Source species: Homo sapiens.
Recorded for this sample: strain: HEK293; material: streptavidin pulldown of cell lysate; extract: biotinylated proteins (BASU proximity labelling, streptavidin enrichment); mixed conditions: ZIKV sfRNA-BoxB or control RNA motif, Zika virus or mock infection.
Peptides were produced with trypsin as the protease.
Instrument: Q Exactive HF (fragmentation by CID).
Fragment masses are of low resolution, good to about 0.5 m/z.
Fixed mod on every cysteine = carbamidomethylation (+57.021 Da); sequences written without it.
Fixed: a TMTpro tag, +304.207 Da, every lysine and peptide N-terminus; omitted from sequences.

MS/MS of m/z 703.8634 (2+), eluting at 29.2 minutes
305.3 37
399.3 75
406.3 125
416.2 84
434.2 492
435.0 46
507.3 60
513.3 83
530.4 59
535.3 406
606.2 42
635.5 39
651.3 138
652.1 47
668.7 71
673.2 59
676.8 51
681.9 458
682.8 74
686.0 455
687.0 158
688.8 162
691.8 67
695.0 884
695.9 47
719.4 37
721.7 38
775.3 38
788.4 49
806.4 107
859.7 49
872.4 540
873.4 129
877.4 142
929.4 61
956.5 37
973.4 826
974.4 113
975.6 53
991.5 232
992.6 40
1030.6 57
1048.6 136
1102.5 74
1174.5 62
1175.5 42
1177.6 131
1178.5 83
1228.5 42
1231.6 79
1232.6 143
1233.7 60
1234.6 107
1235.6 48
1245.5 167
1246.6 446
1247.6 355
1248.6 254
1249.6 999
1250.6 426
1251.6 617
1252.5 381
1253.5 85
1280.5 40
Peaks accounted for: 416.2 y4 | 530.4 y5 +N | 775.3 y8 +SSA | 872.4 y9 +P | 973.4 y10 +T | 434.2 b1 +E | 535.3 b2 +T | 719.4 b4 +PS | 806.4 b5 +S | 877.4 b6 +A | 991.5 b7 +N | 1048.6 b8 +G | 1232.6 b10 +PS | 399.3 y4-NH3 | 513.3 y5-NH3 | 956.5 y10-NH3 | 788.4 b5-H2O | 1030.6 b8-H2O | 406.3 a1 | 507.3 a2 | 695.0 parent-H2O++ | 873.4 y9 M+1 | 974.4 y10 M+1 | 992.6 b7 M+1 | 1233.7 b10 M+1
Putative peptide: ETPSSANGPSR
Reliability: 99%
Other candidates: none found
Calculated mass: 1405.7122 Da
Mass error: +0.0 ppm
Matched intensity: 43%
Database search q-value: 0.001
From protein: BAG family molecular chaperone regulator 3 (BAG3, O95817)
Observed mass: 1405.712 Da